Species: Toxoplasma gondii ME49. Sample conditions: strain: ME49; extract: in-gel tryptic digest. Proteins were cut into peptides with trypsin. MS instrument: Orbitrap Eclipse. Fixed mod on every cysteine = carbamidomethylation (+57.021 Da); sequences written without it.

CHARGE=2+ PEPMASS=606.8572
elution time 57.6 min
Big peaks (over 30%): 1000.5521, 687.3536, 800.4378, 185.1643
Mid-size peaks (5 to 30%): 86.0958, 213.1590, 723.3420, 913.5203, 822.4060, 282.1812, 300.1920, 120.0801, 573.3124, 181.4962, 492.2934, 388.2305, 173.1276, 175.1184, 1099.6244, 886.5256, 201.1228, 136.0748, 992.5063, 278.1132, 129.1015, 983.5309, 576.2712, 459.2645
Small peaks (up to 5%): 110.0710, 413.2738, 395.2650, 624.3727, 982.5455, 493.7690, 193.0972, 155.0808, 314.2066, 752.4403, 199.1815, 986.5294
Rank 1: IVSLLNNAGGVR [confident]
Modifications: none; Monoisotopic mass: 1211.6986 Da; Bond coverage: 9 of 11; Protein match: Histidine--tRNA ligase, cytoplasmic (TGME49_280600, A0A125YMK6); Protein's organism: Toxoplasma gondii; Precursor neutral mass: 1211.700 Da; Order not fixed by the main ion series: G9-V11
Ion assignments: {"86.0958": "L/I immonium", "173.1276": "internal SL-28", "175.1184": "y(1)", "185.1643": "a(2)", "201.1228": "internal SL", "213.1590": "b(2)", "282.1812": "b(3)-18", "300.1920": "b(3)", "314.2066": "internal SLL", "388.2305": "y(4)", "395.2650": "b(4)-18", "413.2738": "b(4)", "459.2645": "y(5)", "573.3124": "y(6)", "687.3536": "y(7)", "800.4378": "y(8)", "913.5203": "y(9)", "982.5455": "y(10)-18", "983.5309": "y(10)-17", "1000.5521": "y(10)", "1099.6244": "y(11)"}